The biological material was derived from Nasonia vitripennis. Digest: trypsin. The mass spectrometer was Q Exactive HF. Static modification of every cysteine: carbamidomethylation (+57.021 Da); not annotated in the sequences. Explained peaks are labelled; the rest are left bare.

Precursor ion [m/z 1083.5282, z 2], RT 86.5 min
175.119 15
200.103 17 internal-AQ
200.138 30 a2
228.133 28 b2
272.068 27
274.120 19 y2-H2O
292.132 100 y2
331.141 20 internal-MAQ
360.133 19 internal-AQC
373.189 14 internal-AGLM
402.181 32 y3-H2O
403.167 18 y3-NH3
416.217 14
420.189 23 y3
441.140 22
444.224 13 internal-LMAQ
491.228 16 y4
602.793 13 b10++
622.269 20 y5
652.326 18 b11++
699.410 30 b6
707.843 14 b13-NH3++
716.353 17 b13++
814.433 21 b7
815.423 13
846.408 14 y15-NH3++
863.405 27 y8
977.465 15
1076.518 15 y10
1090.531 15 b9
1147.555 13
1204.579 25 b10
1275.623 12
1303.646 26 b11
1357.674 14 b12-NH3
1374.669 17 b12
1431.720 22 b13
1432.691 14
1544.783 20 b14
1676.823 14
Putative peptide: NITEKIDFENVAGLMAQCL - 99%
Monoisotopic mass: 2165.0497 Da
Precursor error: -3.6 ppm
Matched intensity: 81%
Bonds covered: 12 of 18
Protein's organism: Nasonia vitripennis